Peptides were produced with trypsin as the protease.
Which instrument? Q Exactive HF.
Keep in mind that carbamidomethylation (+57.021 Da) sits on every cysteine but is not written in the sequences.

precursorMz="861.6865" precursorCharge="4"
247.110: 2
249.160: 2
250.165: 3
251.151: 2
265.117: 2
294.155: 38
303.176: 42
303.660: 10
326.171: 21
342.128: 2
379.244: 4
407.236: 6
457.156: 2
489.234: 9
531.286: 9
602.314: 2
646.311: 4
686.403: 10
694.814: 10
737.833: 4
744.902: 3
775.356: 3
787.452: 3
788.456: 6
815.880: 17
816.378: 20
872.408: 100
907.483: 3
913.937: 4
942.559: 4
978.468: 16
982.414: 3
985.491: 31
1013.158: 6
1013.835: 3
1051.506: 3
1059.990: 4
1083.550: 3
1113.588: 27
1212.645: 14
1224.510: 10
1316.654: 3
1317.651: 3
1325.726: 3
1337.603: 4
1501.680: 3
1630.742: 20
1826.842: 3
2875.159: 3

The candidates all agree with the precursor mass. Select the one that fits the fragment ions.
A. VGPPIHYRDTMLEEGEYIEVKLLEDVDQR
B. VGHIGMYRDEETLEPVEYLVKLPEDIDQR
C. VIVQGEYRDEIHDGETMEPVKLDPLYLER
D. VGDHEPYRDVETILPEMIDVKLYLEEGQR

It is B, VGHIGMYRDEETLEPVEYLVKLPEDIDQR.

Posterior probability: 99%
Fragment annotation: 872.408 y7, 303.176 y2, 294.155 b3, 985.491 y8, 1113.588 y9, 326.171 int EPV, 816.378 b14++ isotope, 1630.742 b14, 815.880 b14++, 978.468 b17++, 1212.645 y10, 694.814 b12++, 531.286 y4, 489.234 int PVEY, 407.236 b4, 1013.158 y25+++, 1059.990 b18++, 646.311 y5, 379.244 a4, 913.937 b16++, 775.356 y6, 907.483 y15++, 744.902 y12++, 1325.726 y11, 342.128 int PED, 602.314 int PVEYL, 251.151 int HI